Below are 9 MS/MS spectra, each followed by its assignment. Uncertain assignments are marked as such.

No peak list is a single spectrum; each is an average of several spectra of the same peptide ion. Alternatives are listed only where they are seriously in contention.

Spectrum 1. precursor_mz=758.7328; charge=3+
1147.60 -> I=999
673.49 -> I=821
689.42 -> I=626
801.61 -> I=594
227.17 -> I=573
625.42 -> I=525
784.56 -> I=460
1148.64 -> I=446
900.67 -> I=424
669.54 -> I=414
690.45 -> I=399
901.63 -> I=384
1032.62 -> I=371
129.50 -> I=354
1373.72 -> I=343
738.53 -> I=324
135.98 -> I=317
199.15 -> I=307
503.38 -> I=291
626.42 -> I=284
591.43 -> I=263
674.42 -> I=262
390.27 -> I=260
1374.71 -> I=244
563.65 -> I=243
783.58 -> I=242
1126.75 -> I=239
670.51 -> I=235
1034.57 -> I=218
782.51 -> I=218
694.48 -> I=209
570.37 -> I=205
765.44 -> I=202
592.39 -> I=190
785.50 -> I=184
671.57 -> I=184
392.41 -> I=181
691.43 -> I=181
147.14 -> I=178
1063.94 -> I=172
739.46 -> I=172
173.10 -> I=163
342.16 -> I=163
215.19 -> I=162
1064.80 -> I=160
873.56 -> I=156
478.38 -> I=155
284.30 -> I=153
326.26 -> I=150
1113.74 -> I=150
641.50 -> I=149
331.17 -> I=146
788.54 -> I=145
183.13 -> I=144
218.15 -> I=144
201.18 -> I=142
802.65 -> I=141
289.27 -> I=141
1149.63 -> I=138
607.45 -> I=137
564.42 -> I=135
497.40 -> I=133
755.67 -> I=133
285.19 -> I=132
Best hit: IGIVAHFYMDPEVQ[+0.9840]GILTAAK - 98%
Annotated peaks:
147.14,y1
218.15,y2
289.27,y3
390.27,y4
503.38,y5
673.49,y7
284.30,b3
591.43,b6
738.53,b7
1032.62,b9
1147.60,b10
801.61,b14 2+
201.18,y2-NH3
784.56,y8-H2O
873.56,a8
1373.72,y13 or b12
135.98,Y immonium
674.42,y7 isotope
739.46,b7 isotope
1148.64,b10 isotope

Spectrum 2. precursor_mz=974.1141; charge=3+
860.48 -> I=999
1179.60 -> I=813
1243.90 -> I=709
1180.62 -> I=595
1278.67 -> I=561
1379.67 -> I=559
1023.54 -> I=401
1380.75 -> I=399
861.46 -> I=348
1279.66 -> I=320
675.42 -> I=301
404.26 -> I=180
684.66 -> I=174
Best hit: GVYN[+0.9840]GPC[+57.0215]GTNLNHGVTVVGYGQEAAGGDR - 60%; alternatively GVYNGPC[+57.0215]GTN[+0.9840]LNHGVTVVGYGQEAAGGDR - 15%; alternatively GVYNGPC[+57.0215]GTNLN[+0.9840]HGVTVVGYGQEAAGGDR - 15%
Annotated peaks under the best match:
404.26,y4
675.42,y7
860.48,y9
1023.54,y10
1179.60,y12
1278.67,y13
1379.67,y14
1243.90,y25 2+
684.66,b13-H2O 2+
861.46,y9 isotope
1180.62,y12 isotope
1279.66,y13 isotope
1380.75,y14 isotope

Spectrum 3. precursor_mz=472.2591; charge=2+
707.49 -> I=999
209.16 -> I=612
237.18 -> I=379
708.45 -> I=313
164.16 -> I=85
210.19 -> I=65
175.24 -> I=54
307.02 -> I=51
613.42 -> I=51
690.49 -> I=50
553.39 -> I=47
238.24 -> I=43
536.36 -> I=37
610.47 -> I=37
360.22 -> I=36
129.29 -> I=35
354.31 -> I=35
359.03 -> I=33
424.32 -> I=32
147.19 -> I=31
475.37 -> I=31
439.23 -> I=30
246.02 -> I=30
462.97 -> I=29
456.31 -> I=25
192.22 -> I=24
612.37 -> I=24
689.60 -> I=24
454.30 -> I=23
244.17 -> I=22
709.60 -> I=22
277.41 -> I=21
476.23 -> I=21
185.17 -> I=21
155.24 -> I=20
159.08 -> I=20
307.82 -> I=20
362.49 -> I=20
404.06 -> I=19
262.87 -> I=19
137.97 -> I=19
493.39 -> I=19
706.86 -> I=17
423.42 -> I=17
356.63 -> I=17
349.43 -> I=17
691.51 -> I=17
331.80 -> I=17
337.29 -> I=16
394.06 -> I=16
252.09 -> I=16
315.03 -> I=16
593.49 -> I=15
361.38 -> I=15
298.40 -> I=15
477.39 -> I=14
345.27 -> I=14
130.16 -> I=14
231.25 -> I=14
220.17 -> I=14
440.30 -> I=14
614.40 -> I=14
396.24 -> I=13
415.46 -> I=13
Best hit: HVPGPPPSR - 99%
Annotated peaks:
175.24,y1
456.31,y4
553.39,y5
610.47,y6
707.49,y7
354.31,y7 2+
237.18,b2
244.17,y2-H2O
536.36,y5-NH3
690.49,y7-NH3
209.16,a2
691.51,y7-NH3 isotope
708.45,y7 isotope

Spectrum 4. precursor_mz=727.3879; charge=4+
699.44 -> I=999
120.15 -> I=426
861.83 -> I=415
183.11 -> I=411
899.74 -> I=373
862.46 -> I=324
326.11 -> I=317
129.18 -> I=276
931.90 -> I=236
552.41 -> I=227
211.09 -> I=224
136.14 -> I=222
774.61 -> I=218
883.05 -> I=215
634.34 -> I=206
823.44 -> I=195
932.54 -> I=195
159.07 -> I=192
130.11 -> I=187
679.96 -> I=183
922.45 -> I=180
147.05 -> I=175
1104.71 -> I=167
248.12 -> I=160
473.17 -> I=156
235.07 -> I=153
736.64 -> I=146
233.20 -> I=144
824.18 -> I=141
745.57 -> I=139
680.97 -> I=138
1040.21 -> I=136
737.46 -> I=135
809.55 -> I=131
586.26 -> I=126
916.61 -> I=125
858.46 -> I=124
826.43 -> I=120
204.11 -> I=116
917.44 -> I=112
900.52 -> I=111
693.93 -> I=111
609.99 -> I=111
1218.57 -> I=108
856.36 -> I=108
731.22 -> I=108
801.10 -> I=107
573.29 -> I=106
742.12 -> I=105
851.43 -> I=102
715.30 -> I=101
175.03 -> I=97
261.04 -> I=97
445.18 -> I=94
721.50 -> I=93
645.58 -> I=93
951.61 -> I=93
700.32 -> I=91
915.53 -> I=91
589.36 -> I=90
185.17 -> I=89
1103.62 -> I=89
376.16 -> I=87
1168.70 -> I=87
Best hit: IPLDFLEGEKFQEAADNYVRPLLTK - 99%
Annotated peaks:
147.05,y1
248.12,y2
826.43,y7
1103.62,y9
552.41,y9 2+
1218.57,y10
609.99,y10 2+
745.57,y13 2+
883.05,y15 2+
1040.21,y18 2+
693.93,y18 3+
1104.71,y19 2+
861.83,y22 3+
899.74,y23 3+
931.90,y24 3+
211.09,b2
586.26,b5
699.44,b6
1168.70,b20 2+
183.11,a2
645.58,b11 2+ or y11 2+
809.55,y14 2+ or b14 2+
120.15,F immonium
136.14,Y immonium
700.32,b6 isotope

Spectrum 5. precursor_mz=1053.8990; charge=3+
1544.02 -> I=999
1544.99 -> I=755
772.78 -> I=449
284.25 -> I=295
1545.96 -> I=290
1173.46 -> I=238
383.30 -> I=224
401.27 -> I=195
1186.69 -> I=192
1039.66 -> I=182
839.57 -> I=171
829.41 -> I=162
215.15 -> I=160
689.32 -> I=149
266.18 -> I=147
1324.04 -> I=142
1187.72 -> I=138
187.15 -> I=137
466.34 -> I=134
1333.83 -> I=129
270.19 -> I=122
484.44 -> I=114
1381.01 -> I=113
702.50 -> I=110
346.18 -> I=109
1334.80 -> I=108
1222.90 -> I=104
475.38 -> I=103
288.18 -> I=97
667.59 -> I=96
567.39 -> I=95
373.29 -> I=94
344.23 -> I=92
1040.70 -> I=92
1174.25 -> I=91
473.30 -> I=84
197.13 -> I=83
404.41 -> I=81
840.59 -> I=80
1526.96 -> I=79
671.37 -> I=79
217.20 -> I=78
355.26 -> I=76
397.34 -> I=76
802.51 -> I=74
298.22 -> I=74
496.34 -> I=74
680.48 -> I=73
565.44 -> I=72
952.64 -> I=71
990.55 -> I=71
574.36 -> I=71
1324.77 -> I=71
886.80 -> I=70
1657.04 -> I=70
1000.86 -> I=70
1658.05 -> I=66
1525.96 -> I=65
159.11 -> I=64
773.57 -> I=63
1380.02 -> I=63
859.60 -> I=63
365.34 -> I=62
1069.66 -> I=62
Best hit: ITSVLTTVSEELDDIPLFFSLHNIAGTVK - 99%
Annotated peaks:
404.41,y4
475.38,y5
702.50,y7
839.57,y8
952.64,y9
1039.66,y10
1186.69,y11
1333.83,y12
1544.02,y14
772.78,y14 2+
1657.04,y15
829.41,y15 2+
886.80,y16 2+
1000.86,y18 2+
1173.46,y21 2+
1222.90,y22 2+
1324.04,y24 2+
215.15,b2
401.27,b4
1525.96,y14-H2O
1526.96,y14-NH3
197.13,b2-H2O
284.25,b3-H2O
383.30,b4-H2O
496.34,b5-H2O
187.15,a2
373.29,a4
667.59,y12 2+ or y18 3+
840.59,y8 isotope
1040.70,y10 isotope
1187.72,y11 isotope
1334.80,y12 isotope
1544.99,y14 isotope
1658.05,y15 isotope

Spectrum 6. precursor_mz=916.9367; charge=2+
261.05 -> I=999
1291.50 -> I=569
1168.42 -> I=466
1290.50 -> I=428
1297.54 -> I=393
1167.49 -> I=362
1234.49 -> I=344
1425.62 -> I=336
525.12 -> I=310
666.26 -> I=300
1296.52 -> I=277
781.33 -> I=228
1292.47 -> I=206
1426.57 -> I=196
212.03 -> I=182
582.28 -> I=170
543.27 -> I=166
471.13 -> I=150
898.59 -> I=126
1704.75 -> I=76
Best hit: KGVEQGPQIDDEQ[+0.9840]FNK - 80%; alternatively KGVEQGPQIDDEQFN[+0.9840]K - 15%
Annotated peaks under the best match:
261.05,y2
666.26,y5
781.33,y6
1234.49,y10
1291.50,y11
1704.75,y15
1167.49,b11
1296.52,b12
1425.62,b13
525.12,b5-NH3
582.28,b6-NH3
1292.47,y11 isotope
1426.57,b13 isotope

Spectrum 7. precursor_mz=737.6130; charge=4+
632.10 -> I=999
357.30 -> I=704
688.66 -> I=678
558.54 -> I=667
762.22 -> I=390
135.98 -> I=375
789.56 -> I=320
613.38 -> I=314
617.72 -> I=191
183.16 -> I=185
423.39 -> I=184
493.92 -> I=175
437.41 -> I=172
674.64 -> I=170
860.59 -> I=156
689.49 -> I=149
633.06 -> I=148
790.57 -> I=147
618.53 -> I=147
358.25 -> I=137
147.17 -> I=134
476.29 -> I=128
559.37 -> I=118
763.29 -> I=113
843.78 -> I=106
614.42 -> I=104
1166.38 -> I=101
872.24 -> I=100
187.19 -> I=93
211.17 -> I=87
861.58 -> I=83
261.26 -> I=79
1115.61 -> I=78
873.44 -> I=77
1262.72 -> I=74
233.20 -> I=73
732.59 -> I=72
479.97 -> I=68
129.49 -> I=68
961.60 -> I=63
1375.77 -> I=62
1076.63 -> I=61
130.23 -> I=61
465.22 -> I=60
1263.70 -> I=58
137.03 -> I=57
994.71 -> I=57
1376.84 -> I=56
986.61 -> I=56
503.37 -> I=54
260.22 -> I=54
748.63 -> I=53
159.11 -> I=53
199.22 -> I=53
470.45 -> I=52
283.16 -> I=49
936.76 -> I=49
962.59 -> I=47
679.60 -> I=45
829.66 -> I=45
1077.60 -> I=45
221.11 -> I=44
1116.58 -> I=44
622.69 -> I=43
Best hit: GRFDHPYIEFLFYGEDTAGDFIPIK - 99%
Annotated peaks:
147.17,y1
260.22,y2
357.30,y3
470.45,y4
732.59,y6
789.56,y7
860.59,y8
961.60,y9
1076.63,y10
476.29,b4
613.38,b5
437.41,b7 2+
986.61,b8
493.92,b8 2+
1115.61,b9
558.54,b9 2+
1375.77,b11
688.66,b11 2+
762.22,b12 2+
872.24,b14 2+
936.76,b15 2+
1166.38,b20 2+
130.23,y1-NH3
632.10,y12 2+ or b10 2+
843.78,y15 2+ or b13 2+
135.98,Y immonium
358.25,y3 isotope
614.42,b5 isotope
790.57,y7 isotope
861.58,y8 isotope
962.59,y9 isotope
1077.60,y10 isotope
1116.58,b9 isotope
1376.84,b11 isotope

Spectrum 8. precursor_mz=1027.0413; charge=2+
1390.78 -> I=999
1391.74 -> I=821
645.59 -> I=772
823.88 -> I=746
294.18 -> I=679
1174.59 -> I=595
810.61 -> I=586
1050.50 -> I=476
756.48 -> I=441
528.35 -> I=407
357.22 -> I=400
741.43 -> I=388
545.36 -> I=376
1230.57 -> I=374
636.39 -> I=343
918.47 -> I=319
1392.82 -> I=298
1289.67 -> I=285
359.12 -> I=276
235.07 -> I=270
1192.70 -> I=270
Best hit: FAVHAHPTLSEVLDELFK - 90%
Annotated peaks:
294.18,y2
1192.70,y10
1390.78,y12
918.47,y16 2+
1289.67,b12
823.88,b15 2+
1391.74,y12 isotope

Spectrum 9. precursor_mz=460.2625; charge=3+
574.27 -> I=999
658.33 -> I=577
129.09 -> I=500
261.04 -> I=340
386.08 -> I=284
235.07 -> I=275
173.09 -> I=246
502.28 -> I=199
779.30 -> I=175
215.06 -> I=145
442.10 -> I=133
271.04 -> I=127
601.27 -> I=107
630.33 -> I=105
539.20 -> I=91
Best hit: KPYVLGFGLQEK - 90%
Annotated peaks:
574.27,y5
601.27,b5
658.33,b6
129.09,y1-H2O
386.08,y3-H2O

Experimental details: This one is from Zea mays. Fragmentation method: HCD. Expect fragment mass errors of up to 0.5 m/z.